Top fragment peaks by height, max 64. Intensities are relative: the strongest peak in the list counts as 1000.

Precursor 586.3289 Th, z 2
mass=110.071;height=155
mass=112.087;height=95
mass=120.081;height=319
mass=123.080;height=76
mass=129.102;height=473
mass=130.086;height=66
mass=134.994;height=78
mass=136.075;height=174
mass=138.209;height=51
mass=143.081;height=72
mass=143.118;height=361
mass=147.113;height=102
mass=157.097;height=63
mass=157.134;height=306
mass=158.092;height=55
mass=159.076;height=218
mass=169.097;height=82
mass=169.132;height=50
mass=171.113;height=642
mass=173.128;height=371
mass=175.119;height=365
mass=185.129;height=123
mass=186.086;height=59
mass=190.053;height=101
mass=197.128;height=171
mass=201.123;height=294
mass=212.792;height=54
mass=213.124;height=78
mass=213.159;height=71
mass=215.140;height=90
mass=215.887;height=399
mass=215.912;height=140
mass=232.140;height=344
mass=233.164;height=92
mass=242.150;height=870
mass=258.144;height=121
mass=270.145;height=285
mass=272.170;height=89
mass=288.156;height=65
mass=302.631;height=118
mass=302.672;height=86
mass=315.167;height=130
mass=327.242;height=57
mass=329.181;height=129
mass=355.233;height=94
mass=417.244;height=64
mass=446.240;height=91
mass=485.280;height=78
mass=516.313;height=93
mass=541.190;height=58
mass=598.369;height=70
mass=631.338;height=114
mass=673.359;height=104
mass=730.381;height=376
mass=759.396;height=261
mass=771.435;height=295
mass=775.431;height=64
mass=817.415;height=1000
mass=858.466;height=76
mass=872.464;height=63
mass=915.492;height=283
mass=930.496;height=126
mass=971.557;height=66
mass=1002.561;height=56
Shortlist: {"GLAISGGGIVDGR": "low", "GLALSGGGIVDGR": "low"}
The I/L forms fit the peaks equally well.
Observed mass: 1170.643 Da
Labelled peaks, taking the likeliest candidate: [(112.087, "immonium R-17"), (143.118, "a(2)"), (158.092, "y(1)-17"), (171.113, "b(2)"), (175.119, "y(1)"), (232.140, "y(2)"), (242.150, "b(3)"), (258.144, "int(ISG)"), (315.167, "int(ISGG)"), (327.242, "a(4)"), (329.181, "int(AISG)"), (355.233, "b(4)"), (446.240, "y(4)"), (673.359, "y(7)"), (730.381, "y(8)"), (817.415, "y(9)"), (930.496, "y(10)")]

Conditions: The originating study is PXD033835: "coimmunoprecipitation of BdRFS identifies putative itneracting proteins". The origin of the sample is Brachypodium distachyon. Recorded for this sample: material: leaf; health: healthy; extract: co-immunoprecipitation eluate, in-gel trypsin digest. Protein digestion was performed with trypsin. Fragment spectra were generated by HCD and measured on Q Exactive HF.